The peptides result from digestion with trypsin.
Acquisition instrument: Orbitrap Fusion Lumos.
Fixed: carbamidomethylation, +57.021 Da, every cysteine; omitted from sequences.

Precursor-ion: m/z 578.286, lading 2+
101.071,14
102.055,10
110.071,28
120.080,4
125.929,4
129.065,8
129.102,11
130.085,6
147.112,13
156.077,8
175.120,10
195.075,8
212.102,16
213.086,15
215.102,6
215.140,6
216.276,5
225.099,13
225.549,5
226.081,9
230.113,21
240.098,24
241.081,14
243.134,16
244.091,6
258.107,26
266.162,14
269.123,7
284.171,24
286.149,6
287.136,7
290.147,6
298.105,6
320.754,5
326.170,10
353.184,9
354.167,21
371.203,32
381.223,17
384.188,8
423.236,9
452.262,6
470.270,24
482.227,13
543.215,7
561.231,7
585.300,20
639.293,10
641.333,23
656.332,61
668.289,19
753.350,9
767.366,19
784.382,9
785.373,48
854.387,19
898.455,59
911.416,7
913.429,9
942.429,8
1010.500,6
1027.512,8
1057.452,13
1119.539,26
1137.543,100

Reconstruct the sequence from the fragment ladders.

The precursor is at m/z 578.286, its charge is 2+, and its neutral mass is 1154.557 Da.

y ions read from the C-terminal end; the starting point is water plus a proton (19.018):
y1 147.112: +128.094 = K
y2 284.171: +137.059 = H
y3 371.203: +87.032 = S
y4 470.270: +99.067 = V
y5 585.300: +115.030 = D
y6 656.332: +71.032 = A
y8 898.455: +242.123 = a gap consistent with E + L/I, or K + N
y9 1027.512: +129.057 = E
Step from the last y ion to MH+: 128.05 = Q

b series from the N-terminal end, starting value H+ (1.007):
b2 258.107: +257.100 = a gap consistent with A + W, or C(+57.02) + P, or E + Q
b? 785.373: +527.266 = unidentified residues
End of the b ladder to MH+ - H2O: 352.18 = unidentified residues

Reading, N- to C-terminus: QE[gap 242.123]ADVSHK (unresolved stretches are given as masses).

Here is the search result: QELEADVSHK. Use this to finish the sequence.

Gap 242.123 -> LE (242.127)
Its calculated mass is 1154.557 Da, and the precursor gives 1154.557.

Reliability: very strong, 99%
Peak annotations:
a1 101.071
E immonium 102.055
H immonium 110.071
y1-H2O 129.102
y1-NH3 130.085
y1 147.112
internal DV 215.102
internal EL-CO 215.140
internal SH 225.099
a2 230.113
b2-H2O 240.098
b2-NH3 241.081
internal EL 243.134
b2 258.107
y2-H2O 266.162
y2 284.171
b3-H2O 353.184
b3-NH3 354.167
y3 371.203
y7-H2O^2 384.188
y4-H2O 452.262
y4 470.270
b4-H2O 482.227
y5 585.300
y6 656.332
b6-H2O 668.289
b7-H2O 767.366
b7 785.373
b8-H2O 854.387
y8 898.455
y9 1027.512